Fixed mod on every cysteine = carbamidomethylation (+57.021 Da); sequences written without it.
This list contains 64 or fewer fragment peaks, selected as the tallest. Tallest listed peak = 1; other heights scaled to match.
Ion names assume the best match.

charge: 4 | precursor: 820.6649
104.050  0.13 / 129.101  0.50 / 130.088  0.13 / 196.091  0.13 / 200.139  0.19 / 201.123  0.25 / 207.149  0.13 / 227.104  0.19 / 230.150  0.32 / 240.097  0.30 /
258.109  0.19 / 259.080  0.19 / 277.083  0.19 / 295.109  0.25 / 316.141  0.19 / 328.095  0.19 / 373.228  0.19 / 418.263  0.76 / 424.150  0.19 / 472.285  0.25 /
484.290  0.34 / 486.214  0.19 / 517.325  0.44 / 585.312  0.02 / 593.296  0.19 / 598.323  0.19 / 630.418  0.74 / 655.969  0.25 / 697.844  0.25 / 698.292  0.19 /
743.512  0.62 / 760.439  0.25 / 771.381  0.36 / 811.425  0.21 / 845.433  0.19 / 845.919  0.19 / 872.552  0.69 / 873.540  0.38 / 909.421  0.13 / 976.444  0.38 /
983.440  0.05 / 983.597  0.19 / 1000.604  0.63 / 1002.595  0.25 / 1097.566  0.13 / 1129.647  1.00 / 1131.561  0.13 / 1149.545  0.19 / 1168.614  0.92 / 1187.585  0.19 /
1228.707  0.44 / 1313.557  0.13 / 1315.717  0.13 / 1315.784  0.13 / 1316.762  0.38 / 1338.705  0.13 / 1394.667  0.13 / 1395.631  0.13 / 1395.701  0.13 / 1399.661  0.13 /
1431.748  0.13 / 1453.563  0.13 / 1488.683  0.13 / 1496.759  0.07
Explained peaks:
418.263 → y4
517.325 → y5
630.418 → y6
743.512 → y7
872.552 → y8
1000.604 → y9
1129.647 → y10
1228.707 → y11
230.150 → b2
760.439 → b7
1097.566 → b10
1168.614 → b11
697.844 → b13²⁺
771.381 → b14²⁺
909.421 → b16²⁺
129.101 → y1-H2O
130.088 → y1-NH3
201.123 → y4-NH3²⁺
983.597 → y9-NH3
227.104 → internal PE
240.097 → internal EQ-H2O
258.109 → internal EQ
277.083 → internal M(+15.99)E
295.109 → internal FM(+15.99)
424.150 → internal EFM(+15.99)
Top hit: TKQFAAIHAEAPEFM(+15.99)EM(+15.99)SVEQEILVTGIK (prob. 99%)
Mods: oxidation on M15 and oxidation on M17
Molecular formula: C145H231N35O47S2
Bond coverage: 15 of 28
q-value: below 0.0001
Precursor neutral mass: 3278.630 Da
Order not fixed by the main ion series: T1-K2, Q3-I7, H8-E10, P12-E13, M15-E16, M17-S18, T26-K29

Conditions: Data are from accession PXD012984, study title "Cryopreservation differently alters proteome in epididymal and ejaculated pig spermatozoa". The sample was taken from Sus scrofa domesticus. Conditions of this sample: material: spermatozoa. Protease for the digest: trypsin. MS/MS acquired on TripleTOF 5600.